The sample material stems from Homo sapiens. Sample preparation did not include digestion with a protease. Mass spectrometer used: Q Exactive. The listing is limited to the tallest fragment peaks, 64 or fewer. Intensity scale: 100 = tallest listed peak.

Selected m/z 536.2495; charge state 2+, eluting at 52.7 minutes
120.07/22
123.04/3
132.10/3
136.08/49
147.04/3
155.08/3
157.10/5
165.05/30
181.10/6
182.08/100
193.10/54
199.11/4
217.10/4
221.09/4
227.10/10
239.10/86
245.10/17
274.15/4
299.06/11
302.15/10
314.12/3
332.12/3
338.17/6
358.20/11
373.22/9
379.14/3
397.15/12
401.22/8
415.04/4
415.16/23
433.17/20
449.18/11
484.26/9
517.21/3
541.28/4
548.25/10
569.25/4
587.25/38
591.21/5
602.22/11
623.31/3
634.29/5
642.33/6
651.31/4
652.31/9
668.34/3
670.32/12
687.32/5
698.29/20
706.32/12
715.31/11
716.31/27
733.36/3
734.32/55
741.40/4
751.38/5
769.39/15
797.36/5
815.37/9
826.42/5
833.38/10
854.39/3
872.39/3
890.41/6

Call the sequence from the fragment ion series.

Neutral precursor mass: 1070.484 Da, from m/z 536.2495 at charge 2+.

Beginning at water plus a proton (19.018), read the y ions from the C-terminus:
y1 182.08: +163.06 = Y
y2 239.10: +57.02 = G
y3 338.17: +99.07 = V
From the last y ion to the whole peptide (MH+): 733.32 = a gap (residues unknown)

The b ladder begins at 1.007 (a proton) and is read from the N-terminus:
b2 245.10: +244.09 = a gap (could be M(+15.99) + P, in either order)
b3 332.12: +87.02 = S
b4 433.17: +101.05 = T
b6 587.25: +154.08 = a gap (could be G + P, in either order)
b7 734.32: +147.07 = F
b8 833.38: +99.06 = V
b9 890.41: +57.03 = G
Step from the final b ion to the whole peptide (MH+ - H2O): 163.07 = Y

Putting the steps together: {244.09}ST{154.08}FVGY. This is not a full sequence.

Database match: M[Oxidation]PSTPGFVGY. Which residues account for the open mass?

- M[Oxidation]P: calculated 244.088, observed 244.09
- PG: calculated 154.074, observed 154.08
Whole peptide: calculated 1070.474 Da, measured 1070.484.

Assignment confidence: 99%
Peak labels:
136.08 → immonium Y
155.08 → int(PG)
157.10 → int(VG)
181.10 → b(2)-CH4SO
182.08 → y(1)
199.11 → int(TP)
217.10 → a(2)
221.09 → y(2)-H2O
239.10 → y(2)
245.10 → b(2)
302.15 → int(PGF)
314.12 → b(3)-H2O
332.12 → b(3)
338.17 → y(3)
401.22 → int(PGFV)
415.16 → b(4)-H2O
433.17 → b(4)
587.25 → b(6)
670.32 → b(7)-CH4SO
706.32 → a(7)
716.31 → b(7)-H2O
734.32 → b(7)
769.39 → b(8)-CH4SO
815.37 → b(8)-H2O
833.38 → b(8)
872.39 → b(9)-H2O
890.41 → b(9)